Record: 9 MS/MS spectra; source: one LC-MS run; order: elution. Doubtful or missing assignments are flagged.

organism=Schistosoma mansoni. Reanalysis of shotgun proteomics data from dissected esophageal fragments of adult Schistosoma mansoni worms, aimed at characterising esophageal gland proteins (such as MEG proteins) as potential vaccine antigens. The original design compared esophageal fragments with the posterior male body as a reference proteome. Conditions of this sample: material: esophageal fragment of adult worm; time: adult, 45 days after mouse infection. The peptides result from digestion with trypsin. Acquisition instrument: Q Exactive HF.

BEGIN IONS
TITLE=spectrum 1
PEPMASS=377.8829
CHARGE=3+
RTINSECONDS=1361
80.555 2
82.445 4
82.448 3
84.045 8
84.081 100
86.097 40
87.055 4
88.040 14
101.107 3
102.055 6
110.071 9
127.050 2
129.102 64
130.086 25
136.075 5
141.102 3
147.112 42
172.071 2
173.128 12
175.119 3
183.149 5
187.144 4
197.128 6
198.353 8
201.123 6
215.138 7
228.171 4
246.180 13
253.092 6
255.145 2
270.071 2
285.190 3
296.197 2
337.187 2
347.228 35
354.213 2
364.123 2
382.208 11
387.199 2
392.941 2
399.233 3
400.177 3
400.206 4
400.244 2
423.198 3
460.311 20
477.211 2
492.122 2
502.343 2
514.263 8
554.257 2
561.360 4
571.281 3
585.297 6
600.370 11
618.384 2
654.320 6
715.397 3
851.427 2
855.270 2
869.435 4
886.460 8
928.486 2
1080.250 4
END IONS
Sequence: KVGNDGTITVK (almost certain)
Order taken from the database: K1-V2
Labelled peaks: y1 = 147.112 | y2 = 246.180 | y3 = 347.228 | y4 = 460.311 | y5 = 561.360 | y6 = 618.384 | b2 = 228.171 | b3 = 285.190 | b4 = 399.233 | b5 = 514.263 | b6 = 571.281 | b9 = 886.460 | y1-H2O = 129.102 | y1-NH3 = 130.086 | y6-H2O = 600.370 | y7-H2O = 715.397 | b4-NH3 = 382.208 | b6-NH3 = 554.257 | b7-H2O = 654.320 | b9-NH3 = 869.435 | a1 = 101.107 | GN internal = 172.071 | TV-CO internal = 173.128 | TI-CO internal = 187.144 | TI-H2O internal = 197.128 | TV internal = 201.123 | TI internal = 215.138 | K-NH3 immonium = 84.081 | L/I immonium = 86.097 | N immonium = 87.055 | D immonium = 88.040

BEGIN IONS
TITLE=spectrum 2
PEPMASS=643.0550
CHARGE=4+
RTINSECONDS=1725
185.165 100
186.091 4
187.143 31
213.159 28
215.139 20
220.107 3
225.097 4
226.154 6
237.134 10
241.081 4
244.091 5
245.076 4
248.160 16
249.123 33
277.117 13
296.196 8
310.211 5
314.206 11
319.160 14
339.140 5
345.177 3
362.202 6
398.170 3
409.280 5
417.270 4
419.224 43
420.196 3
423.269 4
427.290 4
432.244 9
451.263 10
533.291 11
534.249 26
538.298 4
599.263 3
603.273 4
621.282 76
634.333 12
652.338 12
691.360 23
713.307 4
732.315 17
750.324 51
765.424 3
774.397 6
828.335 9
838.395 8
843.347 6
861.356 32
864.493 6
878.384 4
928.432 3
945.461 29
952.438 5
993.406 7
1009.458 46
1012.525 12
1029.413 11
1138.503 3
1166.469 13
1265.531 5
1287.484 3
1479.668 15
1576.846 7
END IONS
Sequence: VITIVHSNPKDEENDQESDGNTK (almost certain)
Order taken from the database: V1-I2, V5-N8, P9-N14, T22-K23
Labelled peaks: y2 = 248.160 | y3 = 362.202 | y4 = 419.224 | y5 = 534.249 | y6 = 621.282 | y7 = 750.324 | y8 = 878.384 | y9 = 993.406 | b2 = 213.159 | b3 = 314.206 | b4 = 427.290 | b8 = 864.493 | y3-NH3 = 345.177 | y6-H2O = 603.273 | y7-H2O = 732.315 | y8-NH3 = 861.356 | b3-H2O = 296.196 | b4-H2O = 409.280 | a2 = 185.165 | IT-CO internal = 187.143 | IT internal = 215.139 | HS internal = 225.097 | PK internal = 226.154 | VH internal = 237.134 | EN internal = 244.091 | DE internal = 245.076 | HSN internal = 339.140 | TIVH internal = 451.263 | PKDEE internal = 599.263 | PKDEEN internal = 713.307
Another precursor seems to contribute: FEGNM(ox)GTTLGDK, charge 2, m/z 643.29; its peaks: b2 = 277.117 | y3 = 319.160 | y4 = 432.244 | y5 = 533.291 | y7 = 691.360 | y8 = 838.395 | y9 = 952.438 | y10 = 1009.458 | y11 = 1138.503

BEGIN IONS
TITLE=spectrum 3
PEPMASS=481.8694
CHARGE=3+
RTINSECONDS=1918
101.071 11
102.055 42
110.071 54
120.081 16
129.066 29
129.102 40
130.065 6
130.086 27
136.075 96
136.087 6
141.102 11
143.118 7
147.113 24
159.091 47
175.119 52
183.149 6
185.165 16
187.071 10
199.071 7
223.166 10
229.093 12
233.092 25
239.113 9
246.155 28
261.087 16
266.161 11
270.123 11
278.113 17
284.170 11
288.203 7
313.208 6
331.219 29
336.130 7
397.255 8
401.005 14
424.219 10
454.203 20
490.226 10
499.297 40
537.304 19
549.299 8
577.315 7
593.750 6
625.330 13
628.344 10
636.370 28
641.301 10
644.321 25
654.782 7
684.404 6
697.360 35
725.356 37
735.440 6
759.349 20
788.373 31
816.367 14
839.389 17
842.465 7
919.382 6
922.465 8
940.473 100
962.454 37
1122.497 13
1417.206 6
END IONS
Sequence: AGEWYEDM(ox)DRR (highly likely)
Source protein: Pyruvate kinase (A0A3Q0KH21) | Position in protein: 491-501 | Order taken from the database: A1-G2, W4-D9
Labelled peaks: y1 = 175.119 | y2 = 331.219 | y8 2+ = 593.750 | b2 = 129.066 | y2-H2O = 313.208 | y8-CH4SO = 1122.497 | a2 = 101.071 | E immonium = 102.055 | Y immonium = 136.075 | W immonium = 159.091

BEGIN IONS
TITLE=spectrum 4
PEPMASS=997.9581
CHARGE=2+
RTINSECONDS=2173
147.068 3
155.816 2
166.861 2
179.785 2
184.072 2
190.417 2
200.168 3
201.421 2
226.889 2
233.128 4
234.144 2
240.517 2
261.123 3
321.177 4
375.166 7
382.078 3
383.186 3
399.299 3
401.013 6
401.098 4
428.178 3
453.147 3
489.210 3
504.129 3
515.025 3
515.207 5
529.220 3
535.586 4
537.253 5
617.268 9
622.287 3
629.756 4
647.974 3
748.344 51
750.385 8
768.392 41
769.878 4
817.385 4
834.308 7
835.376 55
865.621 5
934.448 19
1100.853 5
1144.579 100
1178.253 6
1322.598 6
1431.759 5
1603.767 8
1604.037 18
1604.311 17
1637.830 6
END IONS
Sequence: M(ox)SPYNNQPIVSPNTDSSK (highly likely)
Source protein: Ras-related protein Rab-25 (G4LZE2) | Position in protein: 194-211 | Order taken from the database: M1-Q7, P8-I9, P12-N13, T14-D15, S17-K18
Labelled peaks: y2 = 234.144 | y3 = 321.177 | y5 = 537.253 | y7 = 748.344 | y8 = 835.376 | y9 = 934.448 | y11 = 1144.579 | b7-NH3 = 834.308 | PY-CO internal = 233.128 | PY internal = 261.123 | PYN internal = 375.166 | PNTD internal = 428.178 | PYNN internal = 489.210 | PNTDS internal = 515.207 | PYNNQ internal = 617.268

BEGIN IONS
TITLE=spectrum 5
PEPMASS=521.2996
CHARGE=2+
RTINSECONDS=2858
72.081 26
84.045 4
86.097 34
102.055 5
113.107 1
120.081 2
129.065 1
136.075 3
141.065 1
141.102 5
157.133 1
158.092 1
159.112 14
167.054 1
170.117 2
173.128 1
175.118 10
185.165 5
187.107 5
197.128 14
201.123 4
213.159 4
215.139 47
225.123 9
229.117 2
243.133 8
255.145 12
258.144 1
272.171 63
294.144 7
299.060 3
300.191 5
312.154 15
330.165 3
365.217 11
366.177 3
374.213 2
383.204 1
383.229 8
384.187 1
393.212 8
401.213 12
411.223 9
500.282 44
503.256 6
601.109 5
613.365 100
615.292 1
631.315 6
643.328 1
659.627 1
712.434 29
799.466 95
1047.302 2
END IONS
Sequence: ELSVLVEPR (almost certain)
Order taken from the database: E1-L2
Labelled peaks: y1 = 175.118 | y2 = 272.171 | y3 = 401.213 | y4 = 500.282 | y5 = 613.365 | y6 = 712.434 | y7 = 799.466 | b2 = 243.133 | b3 = 330.165 | y1-NH3 = 158.092 | y2-NH3 = 255.145 | y3-H2O = 383.204 | y3-NH3 = 384.187 | b2-H2O = 225.123 | b3-H2O = 312.154 | b4-H2O = 411.223 | a1 = 102.055 | a2 = 215.139 | SV-CO internal = 159.112 | LS-CO internal = 173.128 | VL-CO internal = 185.165 | SV internal = 187.107 | LS internal = 201.123 | VL internal = 213.159 | VE internal = 229.117 | LSV internal = 300.191 | V immonium = 72.081 | E-H2O immonium = 84.045 | L/I immonium = 86.097

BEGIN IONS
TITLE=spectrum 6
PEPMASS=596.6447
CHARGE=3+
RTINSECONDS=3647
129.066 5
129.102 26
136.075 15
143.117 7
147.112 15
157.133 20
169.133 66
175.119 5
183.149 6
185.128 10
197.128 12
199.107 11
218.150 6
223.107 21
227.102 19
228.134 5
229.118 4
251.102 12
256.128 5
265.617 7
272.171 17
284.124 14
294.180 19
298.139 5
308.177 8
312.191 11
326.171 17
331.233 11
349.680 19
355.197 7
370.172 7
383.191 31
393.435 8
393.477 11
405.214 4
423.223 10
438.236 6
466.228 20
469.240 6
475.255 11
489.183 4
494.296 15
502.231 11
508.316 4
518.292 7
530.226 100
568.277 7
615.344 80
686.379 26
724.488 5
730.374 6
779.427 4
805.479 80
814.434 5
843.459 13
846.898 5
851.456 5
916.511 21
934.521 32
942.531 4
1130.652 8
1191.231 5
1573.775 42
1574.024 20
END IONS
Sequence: GAPEGVM(ox)PVEPLTYLAK (almost certain)
Order taken from the database: G1-A2, P3-M7, P8-V9, P11-T13
Labelled peaks: y1 = 147.112 | y2 = 218.150 | y3 = 331.233 | y4 = 494.296 | y7 = 805.479 | y8 = 934.521 | y10 = 1130.652 | b2 = 129.066 | y1-H2O = 129.102 | y8-H2O = 916.511 | PEG internal = 284.124 | PLT-H2O internal = 294.180 | APE internal = 298.139 | PLT internal = 312.191 | PVE internal = 326.171 | PEGV internal = 383.191 | PVEP internal = 423.223 | PLTY internal = 475.255 | PEGVM(ox) internal = 530.226 | Y immonium = 136.075

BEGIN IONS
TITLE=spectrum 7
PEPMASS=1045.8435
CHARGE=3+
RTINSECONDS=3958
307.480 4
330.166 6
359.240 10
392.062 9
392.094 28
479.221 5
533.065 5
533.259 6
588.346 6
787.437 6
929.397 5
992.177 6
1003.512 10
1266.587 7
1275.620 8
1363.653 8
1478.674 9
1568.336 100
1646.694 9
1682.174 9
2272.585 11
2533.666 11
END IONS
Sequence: DLTEEVEAM(ox)RLELIDSGTNSEAQTQALR (about even)
Labelled peaks: y3 = 359.240 | y5 = 588.346 | y7 = 787.437 | y9 = 1003.512 | y12 = 1275.620 | b3 = 330.166

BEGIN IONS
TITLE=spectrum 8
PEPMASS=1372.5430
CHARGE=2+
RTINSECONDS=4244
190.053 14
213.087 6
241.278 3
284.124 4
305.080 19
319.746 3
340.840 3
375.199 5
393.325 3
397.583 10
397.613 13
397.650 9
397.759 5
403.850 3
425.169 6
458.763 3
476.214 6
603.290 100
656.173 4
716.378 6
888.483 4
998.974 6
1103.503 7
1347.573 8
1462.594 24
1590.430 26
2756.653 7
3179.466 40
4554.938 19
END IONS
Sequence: (ac)-M(ox)DYPDPDAGYVDEDEEEIPMAER (highly likely)
Order taken from the database: Y3-V11, E13-D14, P19-M20, A21-R23
Labelled peaks: y3 = 375.199 | y5 = 603.290 | y6 = 716.378 | y9 = 1103.503 | y11 = 1347.573 | y12 = 1462.594 | b1 = 190.053 | b2 = 305.080 | PD internal = 213.087 | PDA internal = 284.124 | PDPD internal = 425.169

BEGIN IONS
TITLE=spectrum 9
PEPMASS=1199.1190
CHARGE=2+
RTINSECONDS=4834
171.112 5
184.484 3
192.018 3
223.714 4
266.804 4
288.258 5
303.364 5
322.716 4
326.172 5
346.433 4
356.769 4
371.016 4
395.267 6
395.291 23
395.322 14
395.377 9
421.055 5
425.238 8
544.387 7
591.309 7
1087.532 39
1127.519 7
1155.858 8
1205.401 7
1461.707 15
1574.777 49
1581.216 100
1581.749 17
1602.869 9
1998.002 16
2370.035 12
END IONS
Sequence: GLVEPDLVIC(cam)LTPGNLDELSSR (about even)
Labelled peaks: y5 = 591.309 | y10 = 1087.532 | y13 = 1461.707 | y14 = 1574.777 | b2 = 171.112 | VEP internal = 326.172 | PDLV internal = 425.238